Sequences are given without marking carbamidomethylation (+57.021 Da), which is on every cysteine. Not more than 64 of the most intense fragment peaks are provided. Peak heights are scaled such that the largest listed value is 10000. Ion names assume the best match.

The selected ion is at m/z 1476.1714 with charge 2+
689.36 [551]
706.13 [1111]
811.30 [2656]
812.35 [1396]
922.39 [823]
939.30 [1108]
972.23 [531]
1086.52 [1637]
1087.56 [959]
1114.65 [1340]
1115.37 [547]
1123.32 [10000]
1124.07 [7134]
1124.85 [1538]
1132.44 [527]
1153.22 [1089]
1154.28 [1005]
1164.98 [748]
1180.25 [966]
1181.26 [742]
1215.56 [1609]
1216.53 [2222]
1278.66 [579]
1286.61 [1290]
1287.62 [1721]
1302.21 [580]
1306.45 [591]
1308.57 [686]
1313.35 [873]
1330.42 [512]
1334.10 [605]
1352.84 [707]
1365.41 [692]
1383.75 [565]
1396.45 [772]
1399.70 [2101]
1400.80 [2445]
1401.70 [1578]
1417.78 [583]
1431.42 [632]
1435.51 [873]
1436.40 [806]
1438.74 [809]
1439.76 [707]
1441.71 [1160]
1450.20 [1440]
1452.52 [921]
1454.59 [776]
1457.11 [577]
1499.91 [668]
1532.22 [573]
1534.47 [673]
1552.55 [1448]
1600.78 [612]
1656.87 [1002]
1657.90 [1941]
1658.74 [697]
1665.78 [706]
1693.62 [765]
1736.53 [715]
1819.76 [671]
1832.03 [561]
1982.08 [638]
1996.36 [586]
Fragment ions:
1123.32: y20²⁺
811.30: y7
1216.53: y22²⁺
1399.70: y12
1086.52: y9
1215.56: y10
1552.55: b14
812.35: y7 13C
1286.61: y11
1656.87: y15
1087.56: y9 13C
1435.51: b13-H2O
922.39: y8-NH3
1736.53: b16
1665.78: b15
1534.47: b14-H2O
1819.76: y16
1115.37: b10-NH3
972.23: b9
1132.44: b10
Top hit: CCAEAN[Deamidated]PPACYGTVLAEFQPLVEEPK (favoured, 70%)

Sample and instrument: Digest: trypsin. Fragmented using CID. Fragments were measured at unit resolution, so match them within 0.5 m/z.